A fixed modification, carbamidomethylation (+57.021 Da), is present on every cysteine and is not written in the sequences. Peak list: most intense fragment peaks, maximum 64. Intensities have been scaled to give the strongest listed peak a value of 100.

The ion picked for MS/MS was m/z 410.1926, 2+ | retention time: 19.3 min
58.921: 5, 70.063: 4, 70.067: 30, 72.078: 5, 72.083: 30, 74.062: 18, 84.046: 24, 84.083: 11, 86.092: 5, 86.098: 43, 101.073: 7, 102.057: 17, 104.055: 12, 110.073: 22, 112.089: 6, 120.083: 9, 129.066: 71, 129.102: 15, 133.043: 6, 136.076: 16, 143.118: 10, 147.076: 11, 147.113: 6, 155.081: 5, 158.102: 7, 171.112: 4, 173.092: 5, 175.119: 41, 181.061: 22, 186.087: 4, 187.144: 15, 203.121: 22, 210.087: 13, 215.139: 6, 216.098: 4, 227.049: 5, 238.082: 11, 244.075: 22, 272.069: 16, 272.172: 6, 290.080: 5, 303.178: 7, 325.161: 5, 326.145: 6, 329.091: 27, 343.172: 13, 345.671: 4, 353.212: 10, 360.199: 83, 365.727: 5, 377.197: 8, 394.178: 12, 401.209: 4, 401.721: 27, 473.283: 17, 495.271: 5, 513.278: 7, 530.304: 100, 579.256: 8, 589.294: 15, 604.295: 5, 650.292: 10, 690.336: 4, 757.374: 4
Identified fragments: 530.304 (y5) | 360.199 (y3) | 86.098 (Imm-L/I) | 175.119 (y1) | 329.091 (b3-H2O) | 473.283 (y4) | 102.057 (a1) | 272.069 (b2-H2O) | 343.172 (y3-NH3) | 303.178 (y2) | 513.278 (y5-NH3) | 133.043 (Imm-C(cam)) | 290.080 (b2) | 690.336 (y6) | 345.671 (y6 2+)
Suggested sequence: ECGLGQR
Est. probability: 0.99
Modifications: only the fixed ones | Molecular formula: C31H54N12O12S | Calculated monoisotopic mass: 818.3705 Da | Precursor mass error: +0.2 ppm | Observed mass: 818.371 Da | Residues the ladder does not order: none

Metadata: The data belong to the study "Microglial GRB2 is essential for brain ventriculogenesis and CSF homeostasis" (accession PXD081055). The material is from Mus musculus. The study asks how loss of the adaptor protein GRB2 in microglia affects brain development and cerebrospinal fluid homeostasis. Whole brains from control (Grb2 fl/fl) mice and hydrocephalic mice with microglia-specific Grb2 deletion (Cx3cr1-Cre Grb2 fl/fl) were compared by label-free proteomics. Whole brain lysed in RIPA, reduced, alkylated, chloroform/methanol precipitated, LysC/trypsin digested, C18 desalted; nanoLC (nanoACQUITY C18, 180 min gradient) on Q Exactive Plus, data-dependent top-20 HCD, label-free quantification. The proteins were cleaved with trypsin. The peptide ions were fragmented by HCD; the mass spectrometer was Q Exactive Plus.